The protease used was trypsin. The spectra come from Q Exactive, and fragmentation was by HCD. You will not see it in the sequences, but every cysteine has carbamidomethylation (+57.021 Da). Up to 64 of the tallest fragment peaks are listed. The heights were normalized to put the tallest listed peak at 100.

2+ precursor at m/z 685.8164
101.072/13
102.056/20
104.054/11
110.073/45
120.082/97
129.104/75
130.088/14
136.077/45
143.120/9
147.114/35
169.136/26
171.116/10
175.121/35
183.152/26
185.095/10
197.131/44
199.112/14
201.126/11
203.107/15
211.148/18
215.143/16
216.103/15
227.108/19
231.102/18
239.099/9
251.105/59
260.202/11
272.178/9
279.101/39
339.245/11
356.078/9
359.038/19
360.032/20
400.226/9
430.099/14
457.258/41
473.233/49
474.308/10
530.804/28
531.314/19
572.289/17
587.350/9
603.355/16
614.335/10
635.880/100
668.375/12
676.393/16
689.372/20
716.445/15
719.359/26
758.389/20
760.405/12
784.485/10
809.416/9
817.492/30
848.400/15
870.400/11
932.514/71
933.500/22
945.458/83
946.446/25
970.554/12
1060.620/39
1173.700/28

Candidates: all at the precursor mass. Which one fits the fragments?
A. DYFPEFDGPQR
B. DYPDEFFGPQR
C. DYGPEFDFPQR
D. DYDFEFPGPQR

The peptide is DYFPEFDGPQR (A). The b and y ion matches total 8 for A, 4 for B, 3 for C and 4 for D.

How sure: almost certain, 99%
Fragment assignments: 101.072 is Q immonium, 102.056 is E immonium, 120.082 is F immonium, 136.077 is Y immonium, 175.121 is y(1), 251.105 is a(2), 279.101 is b(2), 457.258 is y(4), 473.233 is y(8)^2, 572.289 is y(5), 719.359 is y(6), 848.400 is y(7), 945.458 is y(8)